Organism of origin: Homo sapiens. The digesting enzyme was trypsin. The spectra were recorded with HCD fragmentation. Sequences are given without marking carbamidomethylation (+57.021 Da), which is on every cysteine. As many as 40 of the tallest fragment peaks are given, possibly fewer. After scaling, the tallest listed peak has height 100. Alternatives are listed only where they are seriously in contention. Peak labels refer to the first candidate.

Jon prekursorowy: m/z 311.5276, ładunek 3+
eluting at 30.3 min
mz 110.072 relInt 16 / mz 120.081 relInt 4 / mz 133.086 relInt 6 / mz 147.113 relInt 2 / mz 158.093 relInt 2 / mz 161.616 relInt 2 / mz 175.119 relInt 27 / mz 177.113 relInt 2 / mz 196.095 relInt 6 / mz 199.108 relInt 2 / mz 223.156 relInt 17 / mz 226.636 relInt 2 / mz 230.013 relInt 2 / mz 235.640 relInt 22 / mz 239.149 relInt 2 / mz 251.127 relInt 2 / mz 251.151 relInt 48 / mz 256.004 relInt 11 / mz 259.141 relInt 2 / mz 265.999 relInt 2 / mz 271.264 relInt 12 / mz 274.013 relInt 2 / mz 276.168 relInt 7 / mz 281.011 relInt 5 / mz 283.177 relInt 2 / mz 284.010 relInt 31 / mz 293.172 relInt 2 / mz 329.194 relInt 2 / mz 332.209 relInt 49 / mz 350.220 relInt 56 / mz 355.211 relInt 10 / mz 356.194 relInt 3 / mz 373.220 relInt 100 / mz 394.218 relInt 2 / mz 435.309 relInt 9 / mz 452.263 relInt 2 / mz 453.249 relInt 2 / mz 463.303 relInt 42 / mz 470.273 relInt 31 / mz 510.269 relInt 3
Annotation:
- 110.072: imm H
- 158.093: y1-NH3
- 175.119: y1
- 199.108: PT internal
- 223.156: a2
- 226.636: y4-H2O++
- 235.640: y4++
- 251.151: b2
- 259.141: y2-NH3
- 276.168: y2
- 283.177: y5-H2O++
- 332.209: b3-H2O
- 350.220: b3
- 355.211: y3-H2O
- 356.194: y3-NH3
- 373.220: y3
- 435.309: a4
- 452.263: y4-H2O
- 453.249: y4-NH3
- 463.303: b4
- 470.273: y4
Best candidate: HLVLPPTR
Reliability: very strong, 99%
Mods: none | Calculated mass: 931.5603 Da | Mass error: +0.7 ppm | Intensity explained: 82% | Protein match: 5'(3')-deoxyribonucleotidase, cytosolic type (NT5C, Q8TCD5) | Taxon: Homo sapiens